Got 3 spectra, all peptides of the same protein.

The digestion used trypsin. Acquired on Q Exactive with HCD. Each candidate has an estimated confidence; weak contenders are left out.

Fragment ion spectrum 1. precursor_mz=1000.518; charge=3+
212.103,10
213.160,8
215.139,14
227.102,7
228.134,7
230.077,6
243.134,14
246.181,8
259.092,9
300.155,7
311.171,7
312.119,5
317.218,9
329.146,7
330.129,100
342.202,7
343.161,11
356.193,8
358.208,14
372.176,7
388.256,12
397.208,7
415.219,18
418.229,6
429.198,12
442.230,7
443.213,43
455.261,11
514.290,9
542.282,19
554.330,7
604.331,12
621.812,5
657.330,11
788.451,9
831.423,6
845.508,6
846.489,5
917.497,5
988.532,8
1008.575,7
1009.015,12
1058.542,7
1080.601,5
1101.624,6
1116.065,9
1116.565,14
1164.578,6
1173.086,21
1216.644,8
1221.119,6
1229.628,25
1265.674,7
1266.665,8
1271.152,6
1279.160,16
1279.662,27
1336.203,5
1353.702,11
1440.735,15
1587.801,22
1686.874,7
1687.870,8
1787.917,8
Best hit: AEEIVLNDVTQTVFSHDLAEALSEAAVK
ID confidence: near certain, 99%
Other contenders: none in contention
Peak labels:
212.103,10 <n/a>
213.160,8 <int(IV)>
215.139,14 <int(EI-CO)>
227.102,7 <n/a>
228.134,7 <int(LN)>
230.077,6 <int(ND)>
243.134,14 <int(EI)>
246.181,8 <y2>
259.092,9 <int(EE)>
300.155,7 <int(DLA)>
311.171,7 <n/a>
312.119,5 <b3-H2O>
317.218,9 <y3>
329.146,7 <int(NDV)>
330.129,100 <b3>
342.202,7 <int(EIV)>
343.161,11 <int(LND)>
356.193,8 <n/a>
358.208,14 <n/a>
372.176,7 <int(EEI)>
388.256,12 <y4>
397.208,7 <n/a>
415.219,18 <a4>
418.229,6 <n/a>
429.198,12 <int(DLAE)>
442.230,7 <int(VLND)>
443.213,43 <b4>
455.261,11 <n/a>
514.290,9 <a5>
542.282,19 <b5>
554.330,7 <n/a>
604.331,12 <y6>
621.812,5 <n/a>
657.330,11 <n/a>
788.451,9 <y8>
831.423,6 <n/a>
845.508,6 <n/a>
846.489,5 <n/a>
917.497,5 <y9>
988.532,8 <y10>
1008.575,7 <n/a>
1009.015,12 <y19++>
1058.542,7 <y20++>
1080.601,5 <n/a>
1101.624,6 <y11>
1116.065,9 <y21++>
1116.565,14 <y21++ iso1>
1164.578,6 <y22-NH3++>
1173.086,21 <y22++>
1216.644,8 <y12>
1221.119,6 <y23-NH3++>
1229.628,25 <y23++>
1265.674,7 <n/a>
1266.665,8 <n/a>
1271.152,6 <n/a>
1279.160,16 <y24++>
1279.662,27 <y24++ iso1>
1336.203,5 <n/a>
1353.702,11 <y13>
1440.735,15 <y14>
1587.801,22 <y15>
1686.874,7 <y16>
1687.870,8 <y16 iso1>
1787.917,8 <y17>

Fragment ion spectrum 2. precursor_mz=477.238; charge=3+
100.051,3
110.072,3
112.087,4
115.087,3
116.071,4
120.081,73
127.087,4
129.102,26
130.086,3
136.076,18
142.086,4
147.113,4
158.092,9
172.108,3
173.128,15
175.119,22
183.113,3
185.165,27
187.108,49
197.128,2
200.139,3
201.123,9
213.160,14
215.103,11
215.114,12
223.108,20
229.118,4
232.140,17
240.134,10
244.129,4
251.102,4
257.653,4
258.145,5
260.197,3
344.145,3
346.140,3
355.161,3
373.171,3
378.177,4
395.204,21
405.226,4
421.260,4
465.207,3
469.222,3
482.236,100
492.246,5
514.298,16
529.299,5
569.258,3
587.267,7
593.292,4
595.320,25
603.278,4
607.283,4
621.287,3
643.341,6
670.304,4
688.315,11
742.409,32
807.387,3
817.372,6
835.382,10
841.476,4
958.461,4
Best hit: DVEKDTFISYGR
ID confidence: near certain, 99%
Other contenders: none in contention
Peak labels:
100.051,3 <n/a>
110.072,3 <n/a>
112.087,4 <R-NH3 immonium>
115.087,3 <n/a>
116.071,4 <n/a>
120.081,73 <F immonium>
127.087,4 <n/a>
129.102,26 <n/a>
130.086,3 <n/a>
136.076,18 <Y immonium>
142.086,4 <n/a>
147.113,4 <n/a>
158.092,9 <y1-NH3>
172.108,3 <n/a>
173.128,15 <int(IS-CO)>
175.119,22 <y1>
183.113,3 <int(IS-H2O)>
185.165,27 <n/a>
187.108,49 <a2>
197.128,2 <n/a>
200.139,3 <n/a>
201.123,9 <int(IS)>
213.160,14 <n/a>
215.103,11 <b2>
215.114,12 <y2-NH3>
223.108,20 <int(SY-CO)>
229.118,4 <int(VE)>
232.140,17 <y2>
240.134,10 <int(EK-H2O)>
244.129,4 <int(KD)>
251.102,4 <int(SY)>
257.653,4 <n/a>
258.145,5 <int(EK)>
260.197,3 <n/a>
344.145,3 <b3>
346.140,3 <n/a>
355.161,3 <int(EKD-H2O)>
373.171,3 <int(EKD)>
378.177,4 <y3-NH3>
395.204,21 <y3>
405.226,4 <n/a>
421.260,4 <n/a>
465.207,3 <y4-NH3>
469.222,3 <n/a>
482.236,100 <y4>
492.246,5 <int(KDTF)>
514.298,16 <n/a>
529.299,5 <n/a>
569.258,3 <b5-H2O>
587.267,7 <b5>
593.292,4 <n/a>
595.320,25 <y5>
603.278,4 <n/a>
607.283,4 <n/a>
621.287,3 <n/a>
643.341,6 <n/a>
670.304,4 <b6-H2O>
688.315,11 <b6>
742.409,32 <n/a>
807.387,3 <a7>
817.372,6 <b7-H2O>
835.382,10 <b7>
841.476,4 <n/a>
958.461,4 <y8>

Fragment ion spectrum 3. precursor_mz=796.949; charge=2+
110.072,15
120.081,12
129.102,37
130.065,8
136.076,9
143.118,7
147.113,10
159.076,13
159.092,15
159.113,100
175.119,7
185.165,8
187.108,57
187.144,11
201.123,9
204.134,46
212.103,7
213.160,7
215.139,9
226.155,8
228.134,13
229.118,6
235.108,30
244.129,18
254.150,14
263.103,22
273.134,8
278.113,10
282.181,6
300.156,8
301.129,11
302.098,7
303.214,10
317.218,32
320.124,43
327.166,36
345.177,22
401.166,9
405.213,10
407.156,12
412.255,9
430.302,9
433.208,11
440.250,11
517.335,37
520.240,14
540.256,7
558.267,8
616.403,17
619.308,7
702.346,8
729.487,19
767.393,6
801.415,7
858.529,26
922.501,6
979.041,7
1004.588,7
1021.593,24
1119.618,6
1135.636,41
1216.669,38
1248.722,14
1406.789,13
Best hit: SVGTINYELVSIIGK
ID confidence: near certain, 99%
Other contenders: none in contention
Peak labels:
110.072,15 <n/a>
120.081,12 <n/a>
129.102,37 <y1-H2O>
130.065,8 <n/a>
136.076,9 <Y immonium>
143.118,7 <n/a>
147.113,10 <y1>
159.076,13 <int(GT)>
159.092,15 <n/a>
159.113,100 <a2>
175.119,7 <n/a>
185.165,8 <int(LV-CO)>
187.108,57 <b2>
187.144,11 <int(TI-CO)>
201.123,9 <int(SI)>
204.134,46 <y2>
212.103,7 <n/a>
213.160,7 <int(LV)>
215.139,9 <int(TI)>
226.155,8 <n/a>
228.134,13 <int(IN)>
229.118,6 <n/a>
235.108,30 <n/a>
244.129,18 <b3>
254.150,14 <n/a>
263.103,22 <n/a>
273.134,8 <n/a>
278.113,10 <int(NY)>
282.181,6 <n/a>
300.156,8 <n/a>
301.129,11 <n/a>
302.098,7 <n/a>
303.214,10 <n/a>
317.218,32 <y3>
320.124,43 <n/a>
327.166,36 <b4-H2O>
345.177,22 <b4>
401.166,9 <n/a>
405.213,10 <n/a>
407.156,12 <int(NYE)>
412.255,9 <n/a>
430.302,9 <y4>
433.208,11 <n/a>
440.250,11 <b5-H2O>
517.335,37 <y5>
520.240,14 <int(INYE)>
540.256,7 <n/a>
558.267,8 <n/a>
616.403,17 <y6>
619.308,7 <n/a>
702.346,8 <n/a>
729.487,19 <y7>
767.393,6 <n/a>
801.415,7 <n/a>
858.529,26 <y8>
922.501,6 <n/a>
979.041,7 <n/a>
1004.588,7 <n/a>
1021.593,24 <y9>
1119.618,6 <n/a>
1135.636,41 <y10>
1216.669,38 <n/a>
1248.722,14 <y11>
1406.789,13 <y13>

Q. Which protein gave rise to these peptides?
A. Alanine racemase (Cthe_2697, A3DIW7, Acetivibrio thermocellus).

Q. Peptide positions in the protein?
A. AEEIVLNDVTQTVFSHDLAEALSEAAVK (95-122), DVEKDTFISYGR (261-272), SVGTINYELVSIIGK (357-371).

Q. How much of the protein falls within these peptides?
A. The peptides include 55 of the 391 residues of the protein (14%).